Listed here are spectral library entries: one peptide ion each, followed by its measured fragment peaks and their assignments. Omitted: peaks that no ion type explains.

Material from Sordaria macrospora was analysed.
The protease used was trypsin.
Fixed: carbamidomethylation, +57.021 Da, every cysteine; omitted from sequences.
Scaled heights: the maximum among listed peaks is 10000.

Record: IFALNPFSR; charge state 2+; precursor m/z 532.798
<peaks>
86.097: 10000 imm L/I
87.055: 219 imm N
120.081: 4514 imm F
157.133: 596 internal-AL-CO
175.118: 858 y1
185.128: 457 internal-AL
191.117: 430 internal-FA-CO
219.113: 851 internal-FA
228.134: 354 internal-LN
233.164: 6421 a2
245.125: 180 y2-NH3
261.160: 4241 b2
299.171: 350 internal-ALN
332.196: 2227 b3
446.239: 206 internal-FALN
489.244: 745 y4-NH3
506.270: 4014 y4
603.288: 468 y5-NH3
620.318: 3901 y5
733.398: 3037 y6
804.435: 9346 y7
951.500: 2430 y8
</peaks>
Confidence: 0.99